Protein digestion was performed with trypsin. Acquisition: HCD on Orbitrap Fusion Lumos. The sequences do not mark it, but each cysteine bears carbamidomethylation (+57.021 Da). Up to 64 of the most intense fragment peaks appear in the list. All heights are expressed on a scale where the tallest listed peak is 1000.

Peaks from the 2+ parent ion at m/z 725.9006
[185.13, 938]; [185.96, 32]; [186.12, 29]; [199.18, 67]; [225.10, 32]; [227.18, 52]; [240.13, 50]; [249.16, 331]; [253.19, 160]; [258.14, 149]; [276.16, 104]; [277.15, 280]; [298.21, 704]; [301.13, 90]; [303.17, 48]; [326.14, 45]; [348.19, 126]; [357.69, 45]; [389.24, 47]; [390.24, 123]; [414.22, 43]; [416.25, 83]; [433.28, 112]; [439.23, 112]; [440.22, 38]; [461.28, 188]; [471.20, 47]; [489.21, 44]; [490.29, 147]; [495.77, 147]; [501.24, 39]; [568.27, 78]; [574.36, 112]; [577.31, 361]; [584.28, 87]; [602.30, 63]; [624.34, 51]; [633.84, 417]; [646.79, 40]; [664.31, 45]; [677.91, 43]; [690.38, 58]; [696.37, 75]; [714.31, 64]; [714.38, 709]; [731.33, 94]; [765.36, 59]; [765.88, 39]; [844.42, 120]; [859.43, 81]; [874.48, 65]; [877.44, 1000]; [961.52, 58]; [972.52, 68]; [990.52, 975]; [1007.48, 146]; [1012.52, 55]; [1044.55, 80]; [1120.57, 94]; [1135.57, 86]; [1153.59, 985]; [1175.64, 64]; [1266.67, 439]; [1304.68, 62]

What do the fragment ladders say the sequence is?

At charge 2+, a precursor m/z of 725.9006 gives a neutral mass of 1449.787 Da.

y ions in order from the C-terminus, measured from water plus a proton (19.018):
y2 276.16: +257.14 = possibly E + K, or R + T (order not shown)
y3 389.24: +113.08 = L/I
y4 490.29: +101.05 = T
y5 577.31: +87.02 = S
y6 714.38: +137.07 = H
y7 877.44: +163.06 = Y
y8 990.52: +113.08 = L/I
y9 1153.59: +163.07 = Y
y10 1266.67: +113.08 = L/I
From the last y ion to the intact peptide (MH+): 184.12 = possibly A + L/I (order not shown)

Reading from the N-terminal end, the b series starts at a proton (1.007):
b2 185.13: +184.12 = possibly A + L/I (order not shown)
b3 298.21: +113.08 = L/I
b4 461.28: +163.07 = Y
b5 574.36: +113.08 = L/I
b7 874.48: +300.12 = possibly H + Y, or N + W (order not shown)
b8 961.52: +87.04 = S
b10 1175.64: +214.12 = possibly L/I + T (order not shown)
b11 1304.68: +129.04 = E
Step from the final b ion to the whole peptide (MH+ - H2O): 128.10 = K

Partial sequence: [184.12]LYLYHSTLEK. L is written for L/I.

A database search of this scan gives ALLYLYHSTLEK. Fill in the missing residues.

Gap 184.12 -> AL (184.121)
Its calculated mass is 1449.787 Da, and the precursor gives 1449.787.

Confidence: confident, 99%
Explained peaks: b2 = 185.13, LL-CO internal = 199.18, HS internal = 225.10, LL internal = 227.18, LY-CO internal = 249.16, y2-H2O = 258.14, y2 = 276.16, LY internal = 277.15, b3 = 298.21, YH internal = 301.13, HST internal = 326.14, y6++ = 357.69, y3 = 389.24, LLY internal = 390.24, LYH internal = 414.22, a4 = 433.28, y7++ = 439.23, YLY internal = 440.22, b4 = 461.28, YHST internal = 489.21, y4 = 490.29, y8++ = 495.77, LYHS internal = 501.24, b5 = 574.36, y5 = 577.31, y10++ = 633.84, y11++ = 690.38, y6-H2O = 696.37, y6 = 714.38, y7-H2O = 859.43, b7 = 874.48, y7 = 877.44, b8 = 961.52, y8-H2O = 972.52, y8 = 990.52, b9-H2O = 1044.55, y9-H2O = 1135.57, y9 = 1153.59, b10 = 1175.64, y10 = 1266.67, b11 = 1304.68